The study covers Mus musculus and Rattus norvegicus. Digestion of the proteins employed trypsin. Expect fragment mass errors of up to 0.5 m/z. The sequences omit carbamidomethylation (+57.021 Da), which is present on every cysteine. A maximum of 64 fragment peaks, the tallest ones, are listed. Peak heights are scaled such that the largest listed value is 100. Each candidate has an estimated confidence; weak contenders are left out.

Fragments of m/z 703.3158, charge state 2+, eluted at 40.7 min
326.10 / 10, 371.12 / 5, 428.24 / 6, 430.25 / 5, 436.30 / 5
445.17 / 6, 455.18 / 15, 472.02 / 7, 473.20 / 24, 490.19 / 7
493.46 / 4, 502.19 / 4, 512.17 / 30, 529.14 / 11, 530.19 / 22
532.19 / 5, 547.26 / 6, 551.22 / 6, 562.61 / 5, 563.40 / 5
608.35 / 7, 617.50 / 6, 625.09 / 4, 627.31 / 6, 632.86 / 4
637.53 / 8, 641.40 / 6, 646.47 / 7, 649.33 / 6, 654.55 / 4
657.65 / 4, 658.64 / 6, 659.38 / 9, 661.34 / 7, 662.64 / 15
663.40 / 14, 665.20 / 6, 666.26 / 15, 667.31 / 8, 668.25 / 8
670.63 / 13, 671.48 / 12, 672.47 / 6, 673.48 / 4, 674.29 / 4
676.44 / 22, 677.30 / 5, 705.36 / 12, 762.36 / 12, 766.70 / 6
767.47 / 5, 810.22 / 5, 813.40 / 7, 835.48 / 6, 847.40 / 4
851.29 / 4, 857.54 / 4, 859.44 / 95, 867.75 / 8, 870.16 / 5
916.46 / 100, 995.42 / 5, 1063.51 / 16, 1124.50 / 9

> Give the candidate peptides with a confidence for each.
GGGGNFGPGPGS[Formyl]NFR
ID confidence: fairly high

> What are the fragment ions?
326.10 [b5-17]; 430.25 [y8^2]; 436.30 [y3]; 473.20 [b6-17]; 490.19 [b6]; 529.14 [b7-18]; 530.19 [b7-17]; 547.26 [b7]; 551.22 [y4]; 608.35 [y5]; 627.31 [b8-17]; 705.36 [y6]; 762.36 [y7]; 859.44 [y8]; 916.46 [y9]; 1063.51 [y10]

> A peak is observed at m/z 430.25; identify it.
Identity of m/z 430.25: y8^2 - the last 8 residues (PGPGSNFR), charge 2+.

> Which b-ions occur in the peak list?
b6 and b7.